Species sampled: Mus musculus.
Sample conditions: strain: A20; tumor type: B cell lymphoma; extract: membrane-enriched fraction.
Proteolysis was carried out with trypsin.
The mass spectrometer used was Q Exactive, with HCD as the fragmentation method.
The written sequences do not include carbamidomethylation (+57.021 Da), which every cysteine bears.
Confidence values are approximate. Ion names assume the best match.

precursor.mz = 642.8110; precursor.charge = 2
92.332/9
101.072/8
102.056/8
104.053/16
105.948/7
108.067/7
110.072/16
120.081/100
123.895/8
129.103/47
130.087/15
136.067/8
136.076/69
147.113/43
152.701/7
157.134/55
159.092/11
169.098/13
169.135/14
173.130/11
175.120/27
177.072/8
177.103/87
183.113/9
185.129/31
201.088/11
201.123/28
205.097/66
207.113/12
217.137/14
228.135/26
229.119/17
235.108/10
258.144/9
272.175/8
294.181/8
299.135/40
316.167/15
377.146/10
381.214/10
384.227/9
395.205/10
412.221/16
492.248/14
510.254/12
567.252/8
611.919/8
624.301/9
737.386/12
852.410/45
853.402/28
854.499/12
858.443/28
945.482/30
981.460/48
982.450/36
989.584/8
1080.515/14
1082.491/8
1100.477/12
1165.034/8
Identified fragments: 120.081 (imm(F)); 177.103 (a(2)); 205.097 (b(2)); 981.460 (y(8)); 129.103 (y(1)-H2O); 852.410 (y(7)); 147.113 (y(1)); 130.087 (y(1)-NH3); 492.248 (y(4)-H2O); 1080.515 (y(9)); 510.254 (y(4)); 737.386 (y(6)); 381.214 (y(3)); 624.301 (y(5)); 102.056 (imm(E)); 294.181 (y(2))
Leading candidate: GFVEDLNESFK
Confidence: almost certain, 99%
Mods: none; Formula: C58H85N13O20; Calculated monoisotopic mass: 1283.6034 Da; Organism: Mus musculus; Precursor neutral mass: 1283.607 Da